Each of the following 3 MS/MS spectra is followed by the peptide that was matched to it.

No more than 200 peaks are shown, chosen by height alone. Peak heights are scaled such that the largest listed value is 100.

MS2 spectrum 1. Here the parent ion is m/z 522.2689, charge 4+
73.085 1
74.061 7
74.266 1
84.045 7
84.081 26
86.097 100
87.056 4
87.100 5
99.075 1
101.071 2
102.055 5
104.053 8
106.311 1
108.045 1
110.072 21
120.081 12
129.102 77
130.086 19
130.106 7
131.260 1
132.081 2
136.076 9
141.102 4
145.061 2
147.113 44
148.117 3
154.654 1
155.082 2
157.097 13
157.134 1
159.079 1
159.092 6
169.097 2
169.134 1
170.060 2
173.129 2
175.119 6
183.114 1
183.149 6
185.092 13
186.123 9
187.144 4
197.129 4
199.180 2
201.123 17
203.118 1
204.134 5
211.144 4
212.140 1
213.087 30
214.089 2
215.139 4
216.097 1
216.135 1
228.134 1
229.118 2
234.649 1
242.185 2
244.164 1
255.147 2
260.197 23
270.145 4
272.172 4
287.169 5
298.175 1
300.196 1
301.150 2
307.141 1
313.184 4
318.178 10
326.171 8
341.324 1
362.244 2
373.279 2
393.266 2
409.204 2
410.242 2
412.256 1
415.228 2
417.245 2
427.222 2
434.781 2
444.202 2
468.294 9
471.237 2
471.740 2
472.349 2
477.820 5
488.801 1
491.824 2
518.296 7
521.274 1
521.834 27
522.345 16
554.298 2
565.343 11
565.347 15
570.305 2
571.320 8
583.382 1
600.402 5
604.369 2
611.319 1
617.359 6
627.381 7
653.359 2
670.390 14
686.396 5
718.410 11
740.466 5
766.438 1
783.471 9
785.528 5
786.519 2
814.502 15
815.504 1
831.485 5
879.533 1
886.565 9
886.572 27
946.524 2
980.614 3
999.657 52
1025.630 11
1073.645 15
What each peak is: imm(T) 74.061, imm(K-NH3) 84.081, imm(L/I) 86.097, imm(N) 87.056, imm(L/I) 13C 87.100, imm(M) 104.053, imm(H) 110.072, imm(W) 159.092, y1 175.119, y3++ 186.123, y4++ 234.649, y2-NH3 255.147, y2 272.172, int PPSK 410.242, int PSKV 412.256, y4 468.294, y9++ 488.801, y5 565.347, y8 879.533, y10 1073.645
Putative peptide: WLHNMTDDPPSKVPPVPR (fairly confident)
Mass error: -0.0 ppm
Backbone bonds with an ion: 8 of 17
Species: Nematostella vectensis

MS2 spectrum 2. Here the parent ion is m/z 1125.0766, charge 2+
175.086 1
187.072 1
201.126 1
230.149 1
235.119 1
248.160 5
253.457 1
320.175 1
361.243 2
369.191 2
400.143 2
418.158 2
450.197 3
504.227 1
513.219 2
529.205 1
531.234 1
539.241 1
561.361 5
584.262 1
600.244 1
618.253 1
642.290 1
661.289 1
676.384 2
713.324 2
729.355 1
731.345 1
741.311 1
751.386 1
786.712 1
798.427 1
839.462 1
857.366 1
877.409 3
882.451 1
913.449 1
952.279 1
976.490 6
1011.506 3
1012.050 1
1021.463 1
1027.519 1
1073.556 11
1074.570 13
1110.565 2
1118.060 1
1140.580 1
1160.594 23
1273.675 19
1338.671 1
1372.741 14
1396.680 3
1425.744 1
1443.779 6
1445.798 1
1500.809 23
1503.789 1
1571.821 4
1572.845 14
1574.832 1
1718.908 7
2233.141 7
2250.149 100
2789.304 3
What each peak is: a2 201.126, y2-H2O 230.149, int PH 235.119, y2 248.160, y3 361.243, b6-H2O 513.219, b6 531.234, y5 561.361, y6 676.384, int PHYDSL 713.324, b8-H2O 731.345, y7 839.462, b10 877.409, y8 976.490, y9 1073.556, y10 1160.594, y11 1273.675, y12 1372.741, y13-H2O 1425.744, y13 1443.779, y14 1500.809, y15 1571.821, y16 1718.908
Putative peptide: LDGSSAFAGAVISPHYDSLLTK (confident)
Mass error: +0.5 ppm
Backbone bonds with an ion: 14 of 21

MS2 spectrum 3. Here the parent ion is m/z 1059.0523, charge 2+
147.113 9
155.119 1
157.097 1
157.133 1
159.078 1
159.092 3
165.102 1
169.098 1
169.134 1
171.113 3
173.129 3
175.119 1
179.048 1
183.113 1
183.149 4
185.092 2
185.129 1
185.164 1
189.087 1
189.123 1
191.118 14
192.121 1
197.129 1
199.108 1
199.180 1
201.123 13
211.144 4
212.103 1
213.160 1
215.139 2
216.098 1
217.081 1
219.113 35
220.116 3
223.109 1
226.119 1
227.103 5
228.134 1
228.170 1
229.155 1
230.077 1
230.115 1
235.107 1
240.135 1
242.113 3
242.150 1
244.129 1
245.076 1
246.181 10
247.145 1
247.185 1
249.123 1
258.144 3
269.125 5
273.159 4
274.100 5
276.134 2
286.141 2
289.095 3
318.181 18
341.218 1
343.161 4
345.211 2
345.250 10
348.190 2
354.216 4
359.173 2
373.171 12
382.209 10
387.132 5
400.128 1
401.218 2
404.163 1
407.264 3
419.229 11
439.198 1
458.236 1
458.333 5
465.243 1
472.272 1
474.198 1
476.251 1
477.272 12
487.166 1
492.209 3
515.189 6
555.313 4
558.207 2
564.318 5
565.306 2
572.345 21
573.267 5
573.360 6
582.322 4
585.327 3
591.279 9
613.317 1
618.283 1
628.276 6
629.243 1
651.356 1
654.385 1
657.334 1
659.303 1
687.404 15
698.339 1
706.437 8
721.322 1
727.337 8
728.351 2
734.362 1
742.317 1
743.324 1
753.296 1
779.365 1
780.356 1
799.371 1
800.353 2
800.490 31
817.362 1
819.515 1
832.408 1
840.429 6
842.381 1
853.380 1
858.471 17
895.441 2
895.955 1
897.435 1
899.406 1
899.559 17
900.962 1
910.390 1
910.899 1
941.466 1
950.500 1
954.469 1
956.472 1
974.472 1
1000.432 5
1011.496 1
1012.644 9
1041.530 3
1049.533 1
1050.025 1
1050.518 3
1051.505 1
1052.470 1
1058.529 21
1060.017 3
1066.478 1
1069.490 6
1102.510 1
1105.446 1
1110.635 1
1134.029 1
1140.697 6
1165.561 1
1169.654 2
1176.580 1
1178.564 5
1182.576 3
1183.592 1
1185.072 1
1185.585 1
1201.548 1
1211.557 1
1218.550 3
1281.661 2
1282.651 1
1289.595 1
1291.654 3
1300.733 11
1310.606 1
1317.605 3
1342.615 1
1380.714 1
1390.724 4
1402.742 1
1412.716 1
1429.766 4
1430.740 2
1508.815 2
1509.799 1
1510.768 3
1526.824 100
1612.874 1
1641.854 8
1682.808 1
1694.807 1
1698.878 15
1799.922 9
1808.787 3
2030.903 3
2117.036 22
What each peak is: y1 147.113, int TG 159.078, int VT-CO 173.129, int VT-H2O 183.113, int LV-CO 185.164, a2 191.118, a2 13C 192.121, int PE-CO 199.108, int VT 201.123, int LV 213.160, b2 219.113, b2 13C 220.116, int PE 227.103, int LN 228.134, y2-H2O 228.170, y2-NH3 229.155, int ND 230.077, int VTG-H2O 240.135, int QL 242.150, y2 246.181, int FV 247.145, y2 13C 247.185, int VTG 258.144, int C[+57.0215]Q 289.095, b3 318.181, int QLV 341.218, int LND 343.161, y3 345.250, int FVT 348.190, int VTGD 373.171, int PEC[+57.0215] 387.132, b4-H2O 401.218, b4 419.229, b5-H2O 458.236, y4 458.333, b5 476.251, int PEC[+57.0215]Q 515.189, b6-H2O 573.267, y5 573.360, b6 591.279, int PEC[+57.0215]QL 628.276, y6 687.404, b8-H2O 799.371, y7 800.490, y8 899.559, y9 1012.644, y10 1140.697, b11 1218.550, y11 1300.733, b12 1317.605, y12 1429.766, y13-H2O 1508.815, y13-NH3 1509.799, y13 1526.824, y14 1641.854, y15 1698.878, y16 1799.922
Putative peptide: AFVTGDPEC[+57.0215]QLVLNDIVVK (confident)
Mass error: +1.2 ppm
Backbone bonds with an ion: 17 of 18
Species: Nematostella vectensis

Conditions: The biological material was derived from Nematostella vectensis. Protein digestion was performed with trypsin. Instrument of acquisition: Q Exactive. Fragment m/z values are singly charged equivalents where a charge could be assigned, and as recorded otherwise.